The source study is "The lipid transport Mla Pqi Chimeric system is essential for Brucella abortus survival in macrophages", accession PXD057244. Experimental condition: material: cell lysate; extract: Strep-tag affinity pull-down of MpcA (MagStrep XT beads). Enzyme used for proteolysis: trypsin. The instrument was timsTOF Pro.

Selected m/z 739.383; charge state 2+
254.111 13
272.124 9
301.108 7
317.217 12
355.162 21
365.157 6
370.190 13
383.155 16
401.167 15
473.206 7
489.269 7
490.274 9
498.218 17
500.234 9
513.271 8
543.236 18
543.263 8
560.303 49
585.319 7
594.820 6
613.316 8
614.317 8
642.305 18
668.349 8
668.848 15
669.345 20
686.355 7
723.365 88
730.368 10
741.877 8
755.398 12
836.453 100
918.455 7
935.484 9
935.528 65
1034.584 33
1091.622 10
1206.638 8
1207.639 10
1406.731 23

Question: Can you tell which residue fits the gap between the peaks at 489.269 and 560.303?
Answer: The separation is 71.034, consistent with alanine (A) at residue mass 71.037.

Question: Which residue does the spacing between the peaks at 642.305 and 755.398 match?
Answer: The spacing comes out at 113.093. That corresponds to leucine or isoleucine (L/I), residue mass 113.084.

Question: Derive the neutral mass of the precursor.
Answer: (m/z − 1.00728) × 2 = 1476.751 Da.

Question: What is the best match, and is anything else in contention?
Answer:
- AAEN[Deamidated]GVVIYAGDGLK - confident

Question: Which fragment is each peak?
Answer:
y3 317.217
y5 489.269
y6 560.303
y7 723.365
y8 836.453
y9 935.528
y10 1034.584
y11 1091.622
y12 1206.638
y13 2+ 668.349
y14 1406.731
b3 272.124
b6 543.236
b7 642.305
b8 755.398
b9 918.455
y12-H2O 2+ 594.820
b3-H2O 254.111
a7 614.317
p-H2O 2+ 730.368
internal-EN[Deamidated]GV 401.167
y12 isotope 1207.639

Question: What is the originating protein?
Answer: Peptidase, M23/M37 family (BruAb1_0900, Q57DL9), residues 342 to 356.